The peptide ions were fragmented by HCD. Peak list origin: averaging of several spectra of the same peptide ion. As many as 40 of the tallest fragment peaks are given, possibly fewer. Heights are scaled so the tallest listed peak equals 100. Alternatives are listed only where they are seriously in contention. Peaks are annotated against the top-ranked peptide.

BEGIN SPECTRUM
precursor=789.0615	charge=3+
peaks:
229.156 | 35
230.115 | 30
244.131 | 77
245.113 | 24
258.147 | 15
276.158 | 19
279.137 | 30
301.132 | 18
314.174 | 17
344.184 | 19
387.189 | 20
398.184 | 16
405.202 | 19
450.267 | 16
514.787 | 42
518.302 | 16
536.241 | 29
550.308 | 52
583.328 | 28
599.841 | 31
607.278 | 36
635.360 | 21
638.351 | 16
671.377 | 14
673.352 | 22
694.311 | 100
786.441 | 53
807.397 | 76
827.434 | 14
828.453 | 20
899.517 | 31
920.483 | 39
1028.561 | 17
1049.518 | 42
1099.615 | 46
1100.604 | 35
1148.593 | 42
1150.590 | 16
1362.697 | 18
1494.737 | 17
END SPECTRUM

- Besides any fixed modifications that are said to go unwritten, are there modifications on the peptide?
  None.

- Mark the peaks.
  y2 (276.16) | y3 (405.20) | y4 (536.24) | y5 (607.28) | y6 (694.31) | y7 (807.40) | y8 (920.48) | y9 (1049.52) | y10 (1148.59) | y12 (1362.70) | b3 (314.17) | y2-H2O (258.15) | y3-H2O (387.19)

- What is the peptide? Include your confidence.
  * IEAVAAMSVMDVVELISAMEEK: 99%

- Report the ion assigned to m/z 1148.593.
  For m/z 1148.593, the assignment is y10: the last 10 residues (VELISAMEEK), charge 1+.